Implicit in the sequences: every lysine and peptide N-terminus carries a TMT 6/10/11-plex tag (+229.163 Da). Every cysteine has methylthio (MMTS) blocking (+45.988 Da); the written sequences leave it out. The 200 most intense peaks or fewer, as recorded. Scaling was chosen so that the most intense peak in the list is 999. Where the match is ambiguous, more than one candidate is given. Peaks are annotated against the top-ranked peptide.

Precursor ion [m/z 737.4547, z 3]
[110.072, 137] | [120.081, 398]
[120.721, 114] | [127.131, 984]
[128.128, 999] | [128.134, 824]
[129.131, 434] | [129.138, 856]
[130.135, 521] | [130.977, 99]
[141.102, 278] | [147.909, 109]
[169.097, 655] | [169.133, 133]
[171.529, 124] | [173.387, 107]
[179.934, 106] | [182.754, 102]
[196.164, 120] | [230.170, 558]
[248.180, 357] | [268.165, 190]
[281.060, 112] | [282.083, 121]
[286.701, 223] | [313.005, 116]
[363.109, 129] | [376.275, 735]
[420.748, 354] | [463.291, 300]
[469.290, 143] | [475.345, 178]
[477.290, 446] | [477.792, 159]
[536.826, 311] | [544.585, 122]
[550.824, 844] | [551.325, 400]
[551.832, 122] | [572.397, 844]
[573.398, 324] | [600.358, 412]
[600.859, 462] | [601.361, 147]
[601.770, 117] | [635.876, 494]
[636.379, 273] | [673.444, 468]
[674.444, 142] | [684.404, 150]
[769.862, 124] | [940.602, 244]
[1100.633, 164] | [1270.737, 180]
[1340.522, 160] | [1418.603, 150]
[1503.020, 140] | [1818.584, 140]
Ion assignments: 376.275 y1, 475.345 y2, 572.397 y3, 286.701 y3++, 673.444 y4, 940.602 y7, 420.748 b6++, 477.290 b7++, 1100.633 b8, 550.824 b8++, 600.358 b9++, 1270.737 b10, 635.876 b10++, 684.404 b11++, 141.102 internal-AP-CO, 169.097 internal-AP, 268.165 internal-VAP, 120.081 Imm-F, 230.170 intact tag, 127.131 reporter, 128.128 reporter, 128.134 reporter, 129.131 reporter, 129.138 reporter, 130.135 reporter, 477.792 b7++ isotope, 551.325 b8++ isotope, 551.832 b8++ 2nd isotope, 573.398 y3 isotope, 600.859 b9++ isotope, 601.361 b9++ 2nd isotope, 636.379 b10++ isotope, 674.444 y4 isotope
Putative IDs:
1. GRPVNSLFVAPAVTPVK [0.99]
Modified residues: only the fixed ones
Elemental formula: C97[13C]8H174N24[15N]2O25
Monoisotopic mass: 2209.3353 Da
Precursor mass error: +3.2 ppm
Matched intensity: 80%
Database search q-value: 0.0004
Protein: Acid sphingomyelinase-like phosphodiesterase (SMPDL3A, G1SFK1)
Protein positions: 305-321
Protein's organism: Oryctolagus cuniculus
Observed mass: 2209.342 Da

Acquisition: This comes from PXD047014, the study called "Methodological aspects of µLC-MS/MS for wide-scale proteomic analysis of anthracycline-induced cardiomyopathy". Biological source: Oryctolagus cuniculus. The sample: strain: New Zealand White; material: left ventricular myocardium; tmt channels: daunorubicin-treated and saline control, 3 animals each. Proteins were digested with trypsin. Spectra were recorded on Q Exactive using HCD fragmentation.